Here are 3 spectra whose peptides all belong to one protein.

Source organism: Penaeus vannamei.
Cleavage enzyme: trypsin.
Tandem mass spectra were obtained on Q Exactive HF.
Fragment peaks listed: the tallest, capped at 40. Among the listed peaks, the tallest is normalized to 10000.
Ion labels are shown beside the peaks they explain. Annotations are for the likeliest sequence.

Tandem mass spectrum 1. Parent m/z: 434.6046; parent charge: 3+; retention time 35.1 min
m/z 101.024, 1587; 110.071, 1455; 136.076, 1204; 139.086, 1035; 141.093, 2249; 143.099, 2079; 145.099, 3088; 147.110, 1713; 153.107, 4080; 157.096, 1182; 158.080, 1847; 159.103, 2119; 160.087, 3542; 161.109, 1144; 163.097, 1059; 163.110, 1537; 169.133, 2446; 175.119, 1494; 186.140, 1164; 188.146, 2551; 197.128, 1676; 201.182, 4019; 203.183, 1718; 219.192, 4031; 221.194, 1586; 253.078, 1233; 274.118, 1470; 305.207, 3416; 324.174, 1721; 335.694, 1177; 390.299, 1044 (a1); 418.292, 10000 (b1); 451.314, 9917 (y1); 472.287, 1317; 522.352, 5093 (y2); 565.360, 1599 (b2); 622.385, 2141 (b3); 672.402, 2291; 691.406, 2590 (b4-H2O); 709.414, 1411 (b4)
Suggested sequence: [iTRAQ8plex]-LFGSAAK[iTRAQ8plex]
Reliability: 0.99

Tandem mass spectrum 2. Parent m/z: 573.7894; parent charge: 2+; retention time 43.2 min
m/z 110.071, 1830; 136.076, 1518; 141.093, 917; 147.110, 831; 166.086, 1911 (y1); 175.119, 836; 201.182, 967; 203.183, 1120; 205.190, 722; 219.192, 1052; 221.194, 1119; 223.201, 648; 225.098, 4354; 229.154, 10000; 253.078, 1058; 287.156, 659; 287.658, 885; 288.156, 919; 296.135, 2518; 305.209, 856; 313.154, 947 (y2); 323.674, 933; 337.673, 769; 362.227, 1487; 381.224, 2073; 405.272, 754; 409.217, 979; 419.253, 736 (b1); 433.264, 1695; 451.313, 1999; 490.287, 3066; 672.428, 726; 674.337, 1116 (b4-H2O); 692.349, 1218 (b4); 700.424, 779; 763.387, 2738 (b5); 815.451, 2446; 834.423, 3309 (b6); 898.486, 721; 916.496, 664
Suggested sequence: [iTRAQ8plex]-NEGSAAFF
Reliability: 0.99

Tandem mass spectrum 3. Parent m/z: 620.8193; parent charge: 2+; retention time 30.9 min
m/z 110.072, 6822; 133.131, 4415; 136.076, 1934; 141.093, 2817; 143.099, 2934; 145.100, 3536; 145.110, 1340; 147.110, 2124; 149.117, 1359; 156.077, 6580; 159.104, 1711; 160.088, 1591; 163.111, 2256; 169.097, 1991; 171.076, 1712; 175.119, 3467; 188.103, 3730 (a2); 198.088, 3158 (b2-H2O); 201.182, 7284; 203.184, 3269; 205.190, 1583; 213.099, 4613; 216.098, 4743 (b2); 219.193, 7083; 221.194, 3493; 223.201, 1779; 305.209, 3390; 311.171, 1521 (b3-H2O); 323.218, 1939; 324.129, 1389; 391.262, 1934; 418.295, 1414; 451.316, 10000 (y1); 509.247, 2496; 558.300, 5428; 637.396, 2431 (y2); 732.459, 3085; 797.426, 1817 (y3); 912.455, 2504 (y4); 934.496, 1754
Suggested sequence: NTIDC[Carbamidomethyl]WK[iTRAQ8plex]
Reliability: 0.99

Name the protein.
ADP/ATP translocase (LVANT2, G1FEX1).

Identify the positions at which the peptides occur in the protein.
NTIDCWK (255-261), NEGSAAFF (266-273), LFGSAAK (300-306).

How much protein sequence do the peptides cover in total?
Residues covered: 22; residues in the protein: 309; coverage: 7%.